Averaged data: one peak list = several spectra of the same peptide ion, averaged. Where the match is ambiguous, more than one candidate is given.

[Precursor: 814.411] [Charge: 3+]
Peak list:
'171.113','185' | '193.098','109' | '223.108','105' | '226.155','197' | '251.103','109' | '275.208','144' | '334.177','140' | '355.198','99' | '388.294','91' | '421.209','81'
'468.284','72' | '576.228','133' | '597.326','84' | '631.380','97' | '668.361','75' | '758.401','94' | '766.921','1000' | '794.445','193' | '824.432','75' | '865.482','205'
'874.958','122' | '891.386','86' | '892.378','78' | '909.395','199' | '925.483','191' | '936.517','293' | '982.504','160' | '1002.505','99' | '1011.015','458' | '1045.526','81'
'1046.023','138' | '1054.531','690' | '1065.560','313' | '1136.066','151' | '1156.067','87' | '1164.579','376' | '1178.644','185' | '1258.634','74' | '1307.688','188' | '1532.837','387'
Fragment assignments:
y2 275.21
y3 388.29
y5 631.38
y6 794.45
y7 865.48
y8 936.52
y9 1065.56
y10 1178.64
y11 1307.69
y13 1532.84
y13 2+ 766.92
y14 2+ 824.43
y15 2+ 874.96
y16 2+ 925.48
y17 2+ 982.50
y18 2+ 1011.02
y19 2+ 1054.53
y20 2+ 1136.07
y21 2+ 1164.58
b2 171.11
b3 334.18
b4 421.21
b9 909.40
y13-NH3 2+ 758.40
y18-NH3 2+ 1002.51
y19-H2O 2+ 1045.53
y19-NH3 2+ 1046.02
y21-NH3 2+ 1156.07
b9-H2O 891.39
b9-NH3 892.38
int YS-CO 223.11
int PK 226.16
int YS 251.10
int PKE 355.20
int PKEI 468.28
int PKEIE 597.33
int PKEIEA 668.36
Best candidate: LGYSGNTTDPKEIEAAYNELKK
Certainty: 99%
Alternatives: none close
Modified residues: none; Molecular formula: C107H169N27O38; Calculated monoisotopic mass: 2440.2122 Da; Bonds covered: 18 of 21; Taxon: Escherichia coli

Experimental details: Source organism: Escherichia coli. How were the ions fragmented? By HCD.